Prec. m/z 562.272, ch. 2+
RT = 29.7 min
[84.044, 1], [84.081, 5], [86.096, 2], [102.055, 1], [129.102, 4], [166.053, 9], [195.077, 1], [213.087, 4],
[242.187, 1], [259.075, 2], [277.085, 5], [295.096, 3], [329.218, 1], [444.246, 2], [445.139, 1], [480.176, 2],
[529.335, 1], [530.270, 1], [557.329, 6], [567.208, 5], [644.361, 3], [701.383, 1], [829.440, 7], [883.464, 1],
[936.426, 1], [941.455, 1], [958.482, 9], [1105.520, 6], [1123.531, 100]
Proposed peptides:
1. KLSDISGQEM(+15.99), probability 99%
Modified residues: oxidation on M10
Monoisotopic mass: 1122.5227 Da
Share of listed intensity explained: 89%
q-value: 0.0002
From protein: Focadhesin (FOCAD, Q5VW36)
Residues: 1104-1113
Protein's organism: Homo sapiens
Precursor neutral mass: 1122.529 Da
Order not fixed by the main ion series: K1-L2
Fragment ions: 1123.531 parent, 958.482 b_9, 166.053 y_1, 829.440 b_8, 557.329 b_5, 84.081 imm(K-17), 277.085 y_2-18, 567.208 y_5, 644.361 b_6, 295.096 y_2, 444.246 b_4, 86.096 imm(L/I), 480.176 y_4, 530.270 parent-64^2+, 102.055 imm(E), 84.044 imm(E-18), 941.455 b_9-17, 329.218 b_3, 529.335 a_5, 242.187 b_2, 701.383 b_7

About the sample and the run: The biological source of the sample is Homo sapiens. Experimental condition: run type: fraction series; strain: SK-N-MC expressing HLA-A*02:01; material: cells; health: Ewing sarcoma; treatment: untreated; extract: HLA class I peptides (bb7.2 immunoprecipitation); fraction: 4. Measurement was carried out with no protease digestion. Acquired on Orbitrap Fusion.